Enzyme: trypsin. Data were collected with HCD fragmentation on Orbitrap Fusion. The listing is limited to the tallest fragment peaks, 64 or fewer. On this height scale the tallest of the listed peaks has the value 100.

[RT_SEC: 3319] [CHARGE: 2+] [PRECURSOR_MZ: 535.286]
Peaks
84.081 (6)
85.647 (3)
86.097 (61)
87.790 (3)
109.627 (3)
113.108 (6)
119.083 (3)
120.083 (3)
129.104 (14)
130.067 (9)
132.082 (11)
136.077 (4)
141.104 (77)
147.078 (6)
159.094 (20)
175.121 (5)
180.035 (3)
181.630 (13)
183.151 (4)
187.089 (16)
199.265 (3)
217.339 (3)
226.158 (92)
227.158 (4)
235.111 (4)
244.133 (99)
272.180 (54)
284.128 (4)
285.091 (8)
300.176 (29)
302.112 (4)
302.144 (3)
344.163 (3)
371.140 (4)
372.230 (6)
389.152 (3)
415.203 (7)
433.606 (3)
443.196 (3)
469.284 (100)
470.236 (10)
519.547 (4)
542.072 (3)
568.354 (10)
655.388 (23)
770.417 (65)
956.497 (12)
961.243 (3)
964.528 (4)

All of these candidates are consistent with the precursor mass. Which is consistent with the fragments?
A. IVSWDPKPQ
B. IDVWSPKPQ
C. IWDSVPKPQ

IWDSVPKPQ, option C. b and y ions that find a matching peak: 5 for A, 5 for B and 10 for C.

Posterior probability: 0.99
Annotation: y1 at 147.078, y2 at 244.133, y3 at 372.230, y4 at 469.284, y5 at 568.354, y6 at 655.388, y7 at 770.417, y8 at 956.497, b2 at 300.176, b3 at 415.203, y8-NH3^2 at 470.236, a2 at 272.180, int PK at 226.158, int WDS-H2O at 371.140, int WDS at 389.152, imm K-NH3 at 84.081, imm L/I at 86.097, imm W at 159.094